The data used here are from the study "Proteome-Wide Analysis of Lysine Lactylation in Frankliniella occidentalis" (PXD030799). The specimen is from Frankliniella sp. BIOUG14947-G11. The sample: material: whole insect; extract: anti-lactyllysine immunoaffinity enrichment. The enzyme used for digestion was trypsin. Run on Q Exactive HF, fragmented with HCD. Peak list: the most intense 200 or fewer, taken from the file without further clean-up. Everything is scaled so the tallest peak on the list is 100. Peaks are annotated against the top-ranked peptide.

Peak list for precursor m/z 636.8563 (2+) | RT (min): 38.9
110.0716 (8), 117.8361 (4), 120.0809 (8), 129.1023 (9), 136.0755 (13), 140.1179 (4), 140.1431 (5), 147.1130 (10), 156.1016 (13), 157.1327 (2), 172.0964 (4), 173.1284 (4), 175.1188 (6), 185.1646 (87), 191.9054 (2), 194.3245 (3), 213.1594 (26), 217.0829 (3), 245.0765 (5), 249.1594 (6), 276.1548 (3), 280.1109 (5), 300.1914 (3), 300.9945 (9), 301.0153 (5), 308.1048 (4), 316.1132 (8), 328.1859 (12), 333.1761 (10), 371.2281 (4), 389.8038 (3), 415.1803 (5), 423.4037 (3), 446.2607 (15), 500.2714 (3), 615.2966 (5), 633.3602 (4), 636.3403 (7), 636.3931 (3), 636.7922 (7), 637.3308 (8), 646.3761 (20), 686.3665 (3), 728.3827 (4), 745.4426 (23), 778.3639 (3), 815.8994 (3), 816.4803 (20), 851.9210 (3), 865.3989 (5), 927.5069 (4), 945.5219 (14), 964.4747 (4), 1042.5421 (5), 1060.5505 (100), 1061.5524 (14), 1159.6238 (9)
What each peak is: 129.1023 y1-H2O | 147.1130 y1 | 185.1646 a2 | 213.1594 b2 | 217.0829 internal DE-CO | 245.0765 internal DE | 276.1548 y2 | 300.1914 a3 | 316.1132 internal DEA | 328.1859 b3 | 333.1761 y3 | 371.2281 internal AVK(+72.02) | 415.1803 internal VDEA | 446.2607 y4 | 500.2714 internal EAVK(+72.02) | 646.3761 y5 | 745.4426 y6 | 816.4803 y7 | 927.5069 y8-H2O | 945.5219 y8 | 1042.5421 y9-H2O | 1060.5505 y9 | 1061.5524 y9 13C | 1159.6238 y10
Ranked matches:
#1 LVDEAVK(+72.02)LGEK, probable
Chemical formula: C56H97N13O20
Calculated mass: 1271.6973 Da
Precursor mass error: +0.6 ppm
Matched intensity: 71%
Cleavages seen: 10 of 10
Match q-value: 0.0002
Neutral mass: 1271.698 Da
Order taken from the database: none